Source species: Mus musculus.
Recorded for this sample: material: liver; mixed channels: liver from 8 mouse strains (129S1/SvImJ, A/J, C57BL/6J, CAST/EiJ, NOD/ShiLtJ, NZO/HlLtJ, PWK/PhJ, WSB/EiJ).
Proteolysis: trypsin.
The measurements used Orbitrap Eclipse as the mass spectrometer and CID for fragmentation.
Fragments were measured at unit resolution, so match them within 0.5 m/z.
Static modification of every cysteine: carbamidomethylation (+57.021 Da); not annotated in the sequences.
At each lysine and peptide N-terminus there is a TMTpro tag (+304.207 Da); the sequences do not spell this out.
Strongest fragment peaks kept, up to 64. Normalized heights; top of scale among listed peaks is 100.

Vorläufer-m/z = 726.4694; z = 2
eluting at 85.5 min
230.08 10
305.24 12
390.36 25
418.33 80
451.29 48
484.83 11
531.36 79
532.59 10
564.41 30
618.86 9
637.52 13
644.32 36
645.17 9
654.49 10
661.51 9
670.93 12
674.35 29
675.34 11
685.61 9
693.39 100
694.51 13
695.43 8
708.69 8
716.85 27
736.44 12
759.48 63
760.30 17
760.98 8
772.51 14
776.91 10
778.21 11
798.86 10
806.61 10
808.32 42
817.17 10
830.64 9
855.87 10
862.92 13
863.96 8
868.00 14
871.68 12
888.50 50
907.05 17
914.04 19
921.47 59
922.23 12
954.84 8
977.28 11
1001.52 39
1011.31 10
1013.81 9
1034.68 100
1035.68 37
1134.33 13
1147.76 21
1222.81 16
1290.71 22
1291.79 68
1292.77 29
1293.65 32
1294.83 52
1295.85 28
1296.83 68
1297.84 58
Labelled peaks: a1 = 390.36; b1 = 418.33; y1 = 451.29; b2 = 531.36; y2 = 564.41; b3 = 644.32; b3 isotope = 645.17; y3 = 693.39; y3 isotope = 694.51; b4 = 759.48; b4 isotope = 760.30; y4 = 808.32; b5 = 888.50; y5 = 921.47; b6 = 1001.52; y6 = 1034.68; y6 isotope = 1035.68
First choice: IILDELK (0.99)
Formula: C55[13C]14H120N10[15N]4O18
Explained intensity: 50%
Backbone bonds with an ion: 6 of 6
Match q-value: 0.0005